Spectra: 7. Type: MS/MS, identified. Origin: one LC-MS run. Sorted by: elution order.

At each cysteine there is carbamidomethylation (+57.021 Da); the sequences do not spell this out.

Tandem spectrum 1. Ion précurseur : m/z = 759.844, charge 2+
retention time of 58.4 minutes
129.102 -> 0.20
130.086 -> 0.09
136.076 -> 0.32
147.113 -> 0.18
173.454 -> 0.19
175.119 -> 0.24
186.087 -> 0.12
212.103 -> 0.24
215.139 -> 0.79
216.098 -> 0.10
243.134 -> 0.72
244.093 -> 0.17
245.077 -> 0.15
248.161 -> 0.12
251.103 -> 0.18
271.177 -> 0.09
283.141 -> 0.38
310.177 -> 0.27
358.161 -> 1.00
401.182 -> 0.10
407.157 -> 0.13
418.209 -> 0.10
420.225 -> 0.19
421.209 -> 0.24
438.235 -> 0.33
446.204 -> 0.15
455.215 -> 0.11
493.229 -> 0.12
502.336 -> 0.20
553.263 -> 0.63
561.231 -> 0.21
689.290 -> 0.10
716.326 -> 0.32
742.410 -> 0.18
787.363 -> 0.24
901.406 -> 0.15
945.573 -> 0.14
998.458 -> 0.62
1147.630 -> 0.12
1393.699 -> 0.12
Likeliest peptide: IEDYPNAYN[Deamidated]QYK
Match confidence: 0.99
Calculated mass: 1517.6674 Da
Source protein: DegT/DnrJ/EryC1/StrS aminotransferase family protein (HMPREF0397_1958, D5RFH3)
Peaks accounted for:
m/z 129.102: y1-H2O
m/z 130.086: y1-NH3
m/z 136.076: imm(Y)
m/z 147.113: y1
m/z 186.087: int(NA)
m/z 212.103: int(PN)
m/z 215.139: a2
m/z 216.098: int(N[Deamidated]Q-CO)
m/z 243.134: b2
m/z 244.093: int(N[Deamidated]Q)
m/z 245.077: int(ED)
m/z 283.141: int(PNA)
m/z 310.177: y2
m/z 358.161: b3
m/z 407.157: int(YN[Deamidated]Q)
m/z 420.225: y3-H2O
m/z 421.209: y3-NH3
m/z 438.235: y3
m/z 446.204: int(YPNA)
m/z 553.263: y4
m/z 561.231: int(PNAYN[Deamidated])
m/z 689.290: int(PNAYN[Deamidated]Q)
m/z 716.326: y5
m/z 787.363: y6
m/z 901.406: y7
m/z 998.458: y8

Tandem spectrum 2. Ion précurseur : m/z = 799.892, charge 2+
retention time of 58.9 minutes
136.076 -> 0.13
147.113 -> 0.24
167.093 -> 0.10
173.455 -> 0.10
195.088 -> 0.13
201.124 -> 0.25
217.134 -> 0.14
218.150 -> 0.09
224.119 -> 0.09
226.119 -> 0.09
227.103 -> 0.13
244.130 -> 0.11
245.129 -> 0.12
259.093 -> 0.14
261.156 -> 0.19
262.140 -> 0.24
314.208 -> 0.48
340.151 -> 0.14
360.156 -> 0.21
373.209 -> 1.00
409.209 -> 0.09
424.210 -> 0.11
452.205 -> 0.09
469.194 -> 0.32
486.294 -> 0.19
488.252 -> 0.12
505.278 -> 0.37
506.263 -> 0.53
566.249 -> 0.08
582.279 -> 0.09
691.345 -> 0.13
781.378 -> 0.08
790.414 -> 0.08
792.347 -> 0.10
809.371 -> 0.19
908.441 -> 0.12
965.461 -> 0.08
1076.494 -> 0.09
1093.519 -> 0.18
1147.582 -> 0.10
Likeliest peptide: WAGHNSGVVGQPFN[Deamidated]K
Match confidence: 0.95
Calculated mass: 1597.7637 Da
Source protein: Major outer membrane protein (HMPREF0397_1003, D5RCR8)
Peaks accounted for:
m/z 147.113: y1
m/z 244.130: y2-H2O
m/z 262.140: y2
m/z 360.156: int(PFN[Deamidated])
m/z 409.209: y3
m/z 424.210: a4
m/z 452.205: b4
m/z 488.252: y4-H2O
m/z 506.263: y4
m/z 566.249: b5
m/z 691.345: y6
m/z 781.378: a8
m/z 790.414: y7
m/z 792.347: b8-NH3
m/z 809.371: b8
m/z 908.441: b9
m/z 965.461: b10
m/z 1076.494: b11-NH3
m/z 1093.519: b11
m/z 1147.582: y11

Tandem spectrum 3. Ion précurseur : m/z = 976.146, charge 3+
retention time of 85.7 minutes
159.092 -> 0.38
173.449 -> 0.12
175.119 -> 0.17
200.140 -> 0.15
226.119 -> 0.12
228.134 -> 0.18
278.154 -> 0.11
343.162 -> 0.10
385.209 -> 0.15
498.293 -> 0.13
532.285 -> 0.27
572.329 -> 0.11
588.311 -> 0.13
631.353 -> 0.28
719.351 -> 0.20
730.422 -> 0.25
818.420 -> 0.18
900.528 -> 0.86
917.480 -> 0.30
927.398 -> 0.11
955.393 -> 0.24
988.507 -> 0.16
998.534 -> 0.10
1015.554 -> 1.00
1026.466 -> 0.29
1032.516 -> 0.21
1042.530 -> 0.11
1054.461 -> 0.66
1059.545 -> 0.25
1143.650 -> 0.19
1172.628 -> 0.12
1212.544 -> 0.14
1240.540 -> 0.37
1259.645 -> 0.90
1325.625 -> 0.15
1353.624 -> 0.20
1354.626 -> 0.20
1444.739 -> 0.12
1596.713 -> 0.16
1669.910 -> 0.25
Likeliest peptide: YQDRDNYVWIQDADKN[Deamidated]GLVVGTQAR as its M+1 isotope
Match confidence: 0.90
Calculated mass: 2924.4053 Da
Source protein: Urocanate hydratase (hutU, D5RDU2)
Peaks accounted for:
m/z 159.092: imm(W)
m/z 175.119: y1
m/z 385.209: int(N[Deamidated]GLV)
m/z 532.285: y5
m/z 572.329: y11 2+
m/z 631.353: y6
m/z 730.422: y7
m/z 900.528: y9
m/z 927.398: a7
m/z 955.393: b7
m/z 998.534: y10-NH3
m/z 1015.554: y10
m/z 1026.466: a8
m/z 1054.461: b8
m/z 1143.650: y11
m/z 1212.544: a9
m/z 1240.540: b9
m/z 1325.625: a10
m/z 1353.624: b10
m/z 1354.626: b10 isotope
m/z 1444.739: y14
m/z 1596.713: b12

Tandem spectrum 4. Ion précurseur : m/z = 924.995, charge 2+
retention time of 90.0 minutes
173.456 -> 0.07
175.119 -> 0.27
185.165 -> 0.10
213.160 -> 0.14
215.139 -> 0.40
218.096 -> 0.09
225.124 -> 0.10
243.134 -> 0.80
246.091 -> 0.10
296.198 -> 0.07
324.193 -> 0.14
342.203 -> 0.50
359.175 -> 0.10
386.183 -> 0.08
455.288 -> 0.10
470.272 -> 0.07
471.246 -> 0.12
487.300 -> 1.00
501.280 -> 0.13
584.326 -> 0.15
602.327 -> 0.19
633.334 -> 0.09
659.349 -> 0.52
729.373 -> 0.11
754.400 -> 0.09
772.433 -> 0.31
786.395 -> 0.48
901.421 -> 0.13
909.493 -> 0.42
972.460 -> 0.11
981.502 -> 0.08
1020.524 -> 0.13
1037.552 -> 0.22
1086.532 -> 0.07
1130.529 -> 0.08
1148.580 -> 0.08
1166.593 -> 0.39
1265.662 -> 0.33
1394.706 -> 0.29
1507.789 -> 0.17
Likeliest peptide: ELVLEVEQHLGN[Deamidated]NVVR
Match confidence: 0.98
Calculated mass: 1847.9741 Da
Source protein: ATP synthase subunit beta (atpD, Q8RGE2)
Peaks accounted for:
m/z 175.119: y1
m/z 185.165: int(LV-CO)
m/z 213.160: int(LV)
m/z 215.139: a2
m/z 225.124: b2-H2O
m/z 243.134: b2
m/z 324.193: b3-H2O
m/z 342.203: b3
m/z 455.288: b4
m/z 470.272: y4-NH3
m/z 471.246: int(LEVE)
m/z 487.300: y4
m/z 584.326: b5
m/z 602.327: y5
m/z 633.334: y11 2+
m/z 659.349: y6
m/z 754.400: y13 2+
m/z 772.433: y7
m/z 909.493: y8
m/z 1020.524: y9-NH3
m/z 1037.552: y9
m/z 1148.580: y10-H2O
m/z 1166.593: y10
m/z 1265.662: y11
m/z 1394.706: y12
m/z 1507.789: y13

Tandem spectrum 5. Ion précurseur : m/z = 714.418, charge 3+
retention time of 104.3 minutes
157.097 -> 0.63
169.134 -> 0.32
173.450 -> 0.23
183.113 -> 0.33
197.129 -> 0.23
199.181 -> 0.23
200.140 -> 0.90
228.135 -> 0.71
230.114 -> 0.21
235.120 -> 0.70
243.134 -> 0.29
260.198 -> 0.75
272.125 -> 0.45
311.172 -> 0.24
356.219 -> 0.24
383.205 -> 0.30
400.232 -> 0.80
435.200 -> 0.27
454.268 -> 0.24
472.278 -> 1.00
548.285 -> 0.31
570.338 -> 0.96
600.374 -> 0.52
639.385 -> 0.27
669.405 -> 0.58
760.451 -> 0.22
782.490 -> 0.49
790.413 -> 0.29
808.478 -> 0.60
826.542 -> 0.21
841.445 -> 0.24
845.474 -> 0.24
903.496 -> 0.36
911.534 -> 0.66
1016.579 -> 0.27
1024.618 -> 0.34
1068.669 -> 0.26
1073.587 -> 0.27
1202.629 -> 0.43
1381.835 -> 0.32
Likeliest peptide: VGATPVPHAEILELIKPDLK as its M+1 isotope
Match confidence: 0.90
Calculated mass: 2139.2303 Da
Source protein: NLPA lipoprotein (metQ, D5RAR6)
Peaks accounted for:
m/z 157.097: b2
m/z 200.140: a3
m/z 228.135: b3
m/z 230.114: int(GAT)
m/z 260.198: y2
m/z 311.172: b4-H2O
m/z 356.219: int(EIL)
m/z 435.200: int(PHAE)
m/z 454.268: y4-H2O
m/z 472.278: y4
m/z 548.285: int(PHAEI)
m/z 600.374: y5
m/z 808.478: y14 2+
m/z 826.542: y7
m/z 1068.669: y9
m/z 1381.835: y12

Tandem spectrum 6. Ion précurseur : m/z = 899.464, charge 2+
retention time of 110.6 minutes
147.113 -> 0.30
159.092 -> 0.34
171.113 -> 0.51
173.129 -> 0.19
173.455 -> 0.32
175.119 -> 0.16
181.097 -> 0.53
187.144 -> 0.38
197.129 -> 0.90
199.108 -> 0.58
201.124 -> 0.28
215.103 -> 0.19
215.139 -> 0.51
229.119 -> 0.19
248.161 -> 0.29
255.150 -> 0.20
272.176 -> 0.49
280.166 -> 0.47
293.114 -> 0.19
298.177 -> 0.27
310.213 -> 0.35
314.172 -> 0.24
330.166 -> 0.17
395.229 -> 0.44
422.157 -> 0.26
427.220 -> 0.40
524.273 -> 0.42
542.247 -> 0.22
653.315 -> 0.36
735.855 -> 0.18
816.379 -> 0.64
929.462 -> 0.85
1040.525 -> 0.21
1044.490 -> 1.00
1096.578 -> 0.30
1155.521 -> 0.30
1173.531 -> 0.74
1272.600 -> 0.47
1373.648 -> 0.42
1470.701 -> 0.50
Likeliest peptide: LTLPTVEN[Deamidated]LYEEFTK
Match confidence: 0.99
Calculated mass: 1796.9084 Da
Source protein: Fructose-bisphosphate aldolase class 1 (fda, Q8RGH3)
Peaks accounted for:
m/z 147.113: y1
m/z 171.113: int(PT-CO)
m/z 173.129: int(TV-CO)
m/z 181.097: int(PT-H2O)
m/z 187.144: a2
m/z 197.129: b2-H2O
m/z 199.108: int(PT)
m/z 201.124: int(TV)
m/z 215.139: b2
m/z 229.119: int(VE)
m/z 248.161: y2
m/z 280.166: int(PTV-H2O)
m/z 293.114: int(YE)
m/z 298.177: int(PTV)
m/z 310.213: b3-H2O
m/z 330.166: int(TVE)
m/z 395.229: y3
m/z 422.157: int(YEE)
m/z 427.220: int(PTVE)
m/z 524.273: y4
m/z 542.247: int(PTVEN[Deamidated])
m/z 653.315: y5
m/z 735.855: y12 2+
m/z 816.379: y6
m/z 929.462: y7
m/z 1044.490: y8
m/z 1155.521: y9-H2O
m/z 1173.531: y9
m/z 1272.600: y10
m/z 1373.648: y11
m/z 1470.701: y12

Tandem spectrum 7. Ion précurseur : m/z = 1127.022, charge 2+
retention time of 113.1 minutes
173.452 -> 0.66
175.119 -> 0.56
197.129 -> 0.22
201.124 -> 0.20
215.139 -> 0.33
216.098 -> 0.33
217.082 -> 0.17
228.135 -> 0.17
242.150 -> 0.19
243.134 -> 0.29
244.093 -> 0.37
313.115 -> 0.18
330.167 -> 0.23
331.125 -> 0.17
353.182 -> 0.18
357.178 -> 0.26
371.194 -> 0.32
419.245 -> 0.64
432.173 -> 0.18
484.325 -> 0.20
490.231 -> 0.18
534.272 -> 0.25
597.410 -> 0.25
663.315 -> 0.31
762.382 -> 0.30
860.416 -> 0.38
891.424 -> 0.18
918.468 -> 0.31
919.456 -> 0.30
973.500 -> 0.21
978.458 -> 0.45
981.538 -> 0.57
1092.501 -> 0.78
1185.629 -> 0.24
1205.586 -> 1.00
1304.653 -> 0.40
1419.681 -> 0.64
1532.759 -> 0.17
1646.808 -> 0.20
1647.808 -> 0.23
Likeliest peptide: DTNTSSNLDVINSEVEDMIR as its M+1 isotope
Match confidence: 0.98
Calculated mass: 2251.0274 Da
Source protein: Acetaldehyde dehydrogenase (Acetylating) (HMPREF0397_1819, D5RF33)
Peaks accounted for:
m/z 175.119: y1
m/z 216.098: int(TN)
m/z 217.082: b2
m/z 228.135: int(NL)
m/z 313.115: b3-H2O
m/z 331.125: b3
m/z 419.245: y3
m/z 432.173: b4
m/z 534.272: y4
m/z 663.315: y5
m/z 762.382: y6
m/z 891.424: y7
m/z 978.458: y8
m/z 1092.501: y9
m/z 1205.586: y10
m/z 1304.653: y11
m/z 1419.681: y12
m/z 1532.759: y13
m/z 1646.808: y14
m/z 1647.808: y14 isotope

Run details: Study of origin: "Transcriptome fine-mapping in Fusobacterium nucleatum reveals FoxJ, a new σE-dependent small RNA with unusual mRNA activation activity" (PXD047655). Organism: Fusobacterium nucleatum subsp. nucleatum ATCC 23726. Recorded for this sample: strain: ATCC 23726; material: cells; genome: NZ_CP028109.1. Digestion was done with trypsin. Which instrument and fragmentation? Orbitrap Fusion and HCD.